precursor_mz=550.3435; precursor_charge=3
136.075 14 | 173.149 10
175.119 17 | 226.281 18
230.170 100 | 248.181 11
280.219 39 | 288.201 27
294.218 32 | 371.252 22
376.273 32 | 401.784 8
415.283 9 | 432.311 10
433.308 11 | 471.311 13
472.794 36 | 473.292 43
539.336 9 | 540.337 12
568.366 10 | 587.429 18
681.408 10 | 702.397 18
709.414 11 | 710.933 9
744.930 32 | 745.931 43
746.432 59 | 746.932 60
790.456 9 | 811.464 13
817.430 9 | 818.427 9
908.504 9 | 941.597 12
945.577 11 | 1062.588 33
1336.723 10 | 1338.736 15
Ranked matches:
1) [TMT6plex]-K[TMT6plex]PGPPLSPEIR 99%
Chemical formula: C70[13C]8H131N17[15N]2O19 | Monoisotopic mass: 1648.0078 Da | Cleavages seen: 6 of 10 | Source protein: Chromosome alignment-maintaining phosphoprotein 1 (CHAMP1, Q96JM3) | Taxon: Homo sapiens | Neutral mass: 1648.009 Da | Order not shown by the fragments: P2-G3, P5-S7, P8-E9
Fragment ions:
  230.170 intact tag
  1062.588 y10
  294.218 b1++
  288.201 y2
  371.252 b3++
  587.429 b1
  175.119 y1
  811.464 y7
  681.408 b9++
  568.366 b7++
  908.504 y8

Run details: This one is from Homo sapiens. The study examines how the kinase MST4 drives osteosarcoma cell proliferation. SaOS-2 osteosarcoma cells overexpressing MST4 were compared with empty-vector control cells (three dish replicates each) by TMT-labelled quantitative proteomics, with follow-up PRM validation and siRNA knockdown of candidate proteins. The sample: strain: SaOS-2; material: osteosarcoma cells; tmt mix: MST4 overexpression and empty vector control, three replicates each. The protease here was trypsin. The mass spectrometer used was Orbitrap Fusion, with HCD as the fragmentation method.